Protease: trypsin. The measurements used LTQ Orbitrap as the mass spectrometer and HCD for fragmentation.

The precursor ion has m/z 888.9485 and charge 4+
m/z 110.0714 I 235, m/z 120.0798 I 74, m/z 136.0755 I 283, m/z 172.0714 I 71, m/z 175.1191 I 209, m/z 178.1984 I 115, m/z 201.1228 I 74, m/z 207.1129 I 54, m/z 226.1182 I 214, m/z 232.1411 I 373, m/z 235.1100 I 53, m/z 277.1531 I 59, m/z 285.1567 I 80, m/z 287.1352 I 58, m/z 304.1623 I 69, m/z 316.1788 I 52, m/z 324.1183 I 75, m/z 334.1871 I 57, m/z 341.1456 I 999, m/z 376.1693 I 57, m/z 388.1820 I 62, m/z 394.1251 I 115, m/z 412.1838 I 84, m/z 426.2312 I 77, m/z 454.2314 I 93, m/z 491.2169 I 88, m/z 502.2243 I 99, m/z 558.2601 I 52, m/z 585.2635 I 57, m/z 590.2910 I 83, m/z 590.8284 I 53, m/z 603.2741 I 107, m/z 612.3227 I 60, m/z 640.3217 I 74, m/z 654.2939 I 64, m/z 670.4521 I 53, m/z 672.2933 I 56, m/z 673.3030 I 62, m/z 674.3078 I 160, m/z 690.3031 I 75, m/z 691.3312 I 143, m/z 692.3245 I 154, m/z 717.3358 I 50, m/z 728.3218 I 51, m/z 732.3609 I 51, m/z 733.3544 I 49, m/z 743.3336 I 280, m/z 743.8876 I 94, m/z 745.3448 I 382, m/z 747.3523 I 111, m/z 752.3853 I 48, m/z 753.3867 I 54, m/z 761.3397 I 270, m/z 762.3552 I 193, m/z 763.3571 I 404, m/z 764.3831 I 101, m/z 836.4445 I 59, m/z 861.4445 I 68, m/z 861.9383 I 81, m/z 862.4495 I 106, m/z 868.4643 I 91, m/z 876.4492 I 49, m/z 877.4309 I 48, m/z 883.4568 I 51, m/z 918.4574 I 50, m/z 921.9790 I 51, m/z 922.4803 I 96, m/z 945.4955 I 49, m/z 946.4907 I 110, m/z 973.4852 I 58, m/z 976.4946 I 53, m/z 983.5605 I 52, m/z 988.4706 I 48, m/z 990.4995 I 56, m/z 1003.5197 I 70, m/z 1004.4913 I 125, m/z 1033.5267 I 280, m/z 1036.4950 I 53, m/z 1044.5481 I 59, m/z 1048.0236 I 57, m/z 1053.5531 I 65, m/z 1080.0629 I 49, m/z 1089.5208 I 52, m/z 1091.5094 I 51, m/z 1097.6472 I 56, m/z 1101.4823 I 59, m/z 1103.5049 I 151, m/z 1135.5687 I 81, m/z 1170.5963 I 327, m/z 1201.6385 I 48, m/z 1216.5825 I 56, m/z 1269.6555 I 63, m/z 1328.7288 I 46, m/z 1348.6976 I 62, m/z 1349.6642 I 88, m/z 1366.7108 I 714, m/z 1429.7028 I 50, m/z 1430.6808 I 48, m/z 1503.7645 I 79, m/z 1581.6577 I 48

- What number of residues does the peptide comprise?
  Residues: 35.

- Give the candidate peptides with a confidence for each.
  #1 [Dimethyl]-SNGTNTSAPQDIYAVNGIAFHPVHGTLATVGSDGR: fairly confident

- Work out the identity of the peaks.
  int PQD (341.1456), y14 (1366.7108), y8-NH3 (745.3448), y2 (232.1411), y12 (1170.5963), imm(Y) (136.0755), y11 (1033.5267), b8-H2O (743.3336), b8 (761.3397), imm(H) (110.0714), int PQ (226.1182), y1 (175.1191), y7-NH3 (674.3078), y7 (691.3312), y19²⁺ (946.4907), b6 (603.2741), b5 (502.2243), int PQDI (454.2314), y5 (491.2169), y14-NH3 (1349.6642), int APQD (412.1838), y6 (590.2910), y17²⁺ 13C (861.9383), int AVN (285.1567), y15 (1503.7645), b7 (690.3031), int TV (201.1228), imm(F) (120.0798), int NG (172.0714), y20²⁺ (1003.5197), y17²⁺ (861.4445), y13 (1269.6555), b4 (388.1820), y14-H2O (1348.6976), y18³⁺ (612.3227), b11 (1101.4823), int IY (277.1531), y21-NH3²⁺ (1044.5481), b3 (287.1352), int HPV (334.1871), b6-H2O (585.2635), b7-H2O (672.2933), int YA-CO (207.1129), y10 (976.4946), int YA (235.1100), y22-NH3²⁺ (1080.0629), y15²⁺ (752.3853)